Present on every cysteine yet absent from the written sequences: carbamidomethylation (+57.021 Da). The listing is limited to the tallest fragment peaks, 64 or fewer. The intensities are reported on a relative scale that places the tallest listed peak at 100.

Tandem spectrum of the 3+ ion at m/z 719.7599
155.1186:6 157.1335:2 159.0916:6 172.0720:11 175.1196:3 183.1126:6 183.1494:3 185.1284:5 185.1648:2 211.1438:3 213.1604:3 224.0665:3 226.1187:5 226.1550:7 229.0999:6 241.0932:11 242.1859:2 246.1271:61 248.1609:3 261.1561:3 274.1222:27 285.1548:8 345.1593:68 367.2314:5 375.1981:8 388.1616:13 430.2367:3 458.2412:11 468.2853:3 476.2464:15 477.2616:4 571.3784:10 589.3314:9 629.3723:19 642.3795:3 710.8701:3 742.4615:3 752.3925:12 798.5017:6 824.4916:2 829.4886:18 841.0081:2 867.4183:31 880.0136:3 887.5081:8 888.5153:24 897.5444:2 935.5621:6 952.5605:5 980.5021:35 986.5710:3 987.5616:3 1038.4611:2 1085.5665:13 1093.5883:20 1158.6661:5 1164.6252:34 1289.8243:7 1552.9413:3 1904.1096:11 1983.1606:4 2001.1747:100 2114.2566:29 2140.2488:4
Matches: {"YSLLQGLVALLKPTKDEIR": 0.90}
Mods: none; Chemical formula: C99H169N25O28; Explained intensity: 3%; Bonds covered: 6 of 18; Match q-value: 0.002; Neutral mass: 2156.258 Da
Fragment assignments:
- 175.12: y1
- 477.26: b4
- 642.38: y11²⁺
- 841.01: y15²⁺
- 897.54: y16²⁺
- 986.57: y8
- 1552.94: y14
- 1983.16: b18

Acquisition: The sample originates from Nematostella vectensis. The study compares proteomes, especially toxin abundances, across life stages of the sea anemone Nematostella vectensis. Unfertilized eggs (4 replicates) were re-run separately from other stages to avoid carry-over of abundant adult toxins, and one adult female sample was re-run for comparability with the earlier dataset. enzyme=trypsin. The measurements were made on Q Exactive. These are deconvoluted peaks, so an ion of higher charge, the precursor included, can appear at its 1+ m/z.